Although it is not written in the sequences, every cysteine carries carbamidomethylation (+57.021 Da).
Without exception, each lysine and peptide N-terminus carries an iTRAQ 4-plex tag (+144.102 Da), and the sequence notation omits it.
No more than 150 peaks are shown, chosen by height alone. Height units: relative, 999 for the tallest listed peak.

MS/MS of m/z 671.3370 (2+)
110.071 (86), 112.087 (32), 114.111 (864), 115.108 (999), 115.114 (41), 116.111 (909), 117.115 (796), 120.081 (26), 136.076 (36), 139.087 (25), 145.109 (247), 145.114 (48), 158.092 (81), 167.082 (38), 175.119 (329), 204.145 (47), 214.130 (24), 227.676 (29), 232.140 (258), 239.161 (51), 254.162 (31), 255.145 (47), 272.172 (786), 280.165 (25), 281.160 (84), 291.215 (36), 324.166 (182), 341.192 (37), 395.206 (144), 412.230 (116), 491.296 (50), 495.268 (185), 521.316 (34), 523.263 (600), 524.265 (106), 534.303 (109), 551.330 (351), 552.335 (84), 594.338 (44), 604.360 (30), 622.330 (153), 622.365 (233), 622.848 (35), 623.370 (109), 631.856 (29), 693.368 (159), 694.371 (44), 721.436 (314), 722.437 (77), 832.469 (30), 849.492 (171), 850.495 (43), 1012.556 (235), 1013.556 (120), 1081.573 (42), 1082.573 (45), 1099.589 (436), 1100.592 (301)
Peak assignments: 175.119 (y1 +R); 272.172 (y2 +P); 232.140 (b1 +S); 395.206 (b2 +Y); 523.263 (b3 +Q); 622.330 (b4 +V); 693.368 (b5 +A); 158.092 (y1-17); 254.162 (y2-18); 255.145 (y2-17); 341.192 (y3-98); 551.330 (y5-98); 622.365 (y6-98); 721.436 (y7-98); 849.492 (y8-98); 1012.556 (y9-98); 204.145 (a1); 495.268 (a3); 594.338 (a4); 112.087 (R-17 immonium); 136.076 (Y immonium); 145.109 (whole tag); 114.111 (reporter); 115.108 (reporter); 115.114 (reporter); 116.111 (reporter); 117.115 (reporter); 524.265 (b3 iso1); 552.335 (y5-98 iso1); 623.370 (y6-98 iso1); 694.371 (b5 iso1); 722.437 (y7-98 iso1); 850.495 (y8-98 iso1); 1013.556 (y9-98 iso1)
Candidates:
#1 SYQVAPLS(+79.97)PR, 0.99
Modifications: phosphorylation on S8 | Formula: C54[13C]3H93N15[15N]O19P | Precursor mass error: -1.3 ppm | Matched intensity: 82% | Bond coverage: 7 of 9 | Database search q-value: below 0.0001 | Taxon: Mus musculus | Measured neutral mass: 1340.659 Da

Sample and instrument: Origin (species): Mus musculus. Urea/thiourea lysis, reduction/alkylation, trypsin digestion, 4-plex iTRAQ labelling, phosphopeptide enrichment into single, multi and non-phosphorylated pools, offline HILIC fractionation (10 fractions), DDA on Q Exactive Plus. Sample details: material: primary astrocytes; extract: singly phosphorylated peptides; fraction: 2. Protease for the digest: trypsin.